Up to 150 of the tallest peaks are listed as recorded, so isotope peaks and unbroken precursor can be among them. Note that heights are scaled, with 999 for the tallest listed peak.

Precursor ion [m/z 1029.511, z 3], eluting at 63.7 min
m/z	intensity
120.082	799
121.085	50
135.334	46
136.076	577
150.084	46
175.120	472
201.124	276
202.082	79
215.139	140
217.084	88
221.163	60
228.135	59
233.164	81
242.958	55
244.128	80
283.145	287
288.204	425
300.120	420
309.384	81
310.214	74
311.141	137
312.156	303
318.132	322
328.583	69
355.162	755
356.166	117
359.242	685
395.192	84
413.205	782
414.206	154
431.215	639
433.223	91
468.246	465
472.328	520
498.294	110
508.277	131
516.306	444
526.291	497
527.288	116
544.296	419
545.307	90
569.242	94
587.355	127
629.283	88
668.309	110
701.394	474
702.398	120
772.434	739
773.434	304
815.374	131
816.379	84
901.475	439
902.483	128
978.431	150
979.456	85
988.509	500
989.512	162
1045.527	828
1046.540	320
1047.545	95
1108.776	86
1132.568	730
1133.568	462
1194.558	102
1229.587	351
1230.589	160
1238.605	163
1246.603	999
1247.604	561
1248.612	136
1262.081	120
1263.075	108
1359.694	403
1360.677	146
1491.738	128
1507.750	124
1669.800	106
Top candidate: LSETLPEQLC[Carbamidomethyl]VFYFLNSGSEANDLALR (near certain, 99%)
Mods: carbamidomethylation on C10
Formula: C137H212N34O45S
Calculated monoisotopic mass: 3085.5067 Da
Explained intensity: 84%
Species: Homo sapiens
Peak identities:
ion	m/z
y_1+	175.120
y_2+	288.204
y_3+	359.242
y_4+	472.328
y_5+	587.355
y_6+	701.394
y_7+	772.434
y_8+	901.475
y_9+	988.509
y_10+	1045.527
y_11+	1132.568
y_12+	1246.603
y_13+	1359.694
y_15+	1669.800
b_2+	201.124
b_4+	431.215
b_5+	544.296
y_12-NH3+	1229.587
b_3-H2O+	312.156
b_4-H2O+	413.205
b_5-H2O+	526.291
a_5+	516.306
internal-NS	202.082
internal-TL	215.139
internal-SE	217.084
internal-LN	228.135
internal-FY-CO	283.145
internal-SET-H2O	300.120
internal-FY	311.141
internal-SET	318.132
internal-PEQ	355.162
internal-LPEQ	468.246
immonium F	120.082
immonium Y	136.076
immonium F isotope	121.085
internal-PEQ isotope	356.166
b_4-H2O+ isotope	414.206
y_6+ isotope	702.398
y_7+ isotope	773.434
y_8+ isotope	902.483
y_9+ isotope	989.512
y_11+ isotope	1133.568
y_12-NH3+ isotope	1230.589
y_12+ isotope	1247.604
y_12+ 2nd isotope	1248.612

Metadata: The analysed material came from Homo sapiens. Proteins were proteolysed with trypsin. The fragments were produced by HCD.